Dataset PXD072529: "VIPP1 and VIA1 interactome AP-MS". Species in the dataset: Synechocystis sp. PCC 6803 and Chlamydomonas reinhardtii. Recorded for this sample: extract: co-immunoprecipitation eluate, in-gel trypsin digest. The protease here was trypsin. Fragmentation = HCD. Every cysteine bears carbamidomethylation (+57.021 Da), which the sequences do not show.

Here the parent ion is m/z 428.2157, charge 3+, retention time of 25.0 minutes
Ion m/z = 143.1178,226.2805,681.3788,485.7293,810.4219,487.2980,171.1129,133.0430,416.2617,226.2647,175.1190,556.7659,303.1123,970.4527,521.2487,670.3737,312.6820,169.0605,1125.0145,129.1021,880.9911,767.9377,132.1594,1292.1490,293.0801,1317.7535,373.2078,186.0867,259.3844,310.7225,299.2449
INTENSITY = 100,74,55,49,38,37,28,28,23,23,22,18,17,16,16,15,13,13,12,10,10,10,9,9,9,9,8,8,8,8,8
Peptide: AVAACEGHAGAIR [99%]
Modifications: only the fixed ones
Molecular formula: C52H87N19O17S
Theoretical neutral mass: 1281.6248 Da
Matched intensity: 66%
Protein: Pre-mRNA-processing factor 19 (CHLRE_02g073650v5, A8I9S6)
Organism: Chlamydomonas reinhardtii
Fragment matches: {"133.0430": "imm(C(cam))", "143.1178": "a2", "171.1129": "b2", "175.1190": "y1", "303.1123": "AAC internal", "312.6820": "y6^2", "416.2617": "y4", "485.7293": "y9^2", "487.2980": "y5", "521.2487": "y10^2", "556.7659": "y11^2", "681.3788": "y7", "810.4219": "y8", "970.4527": "y9"}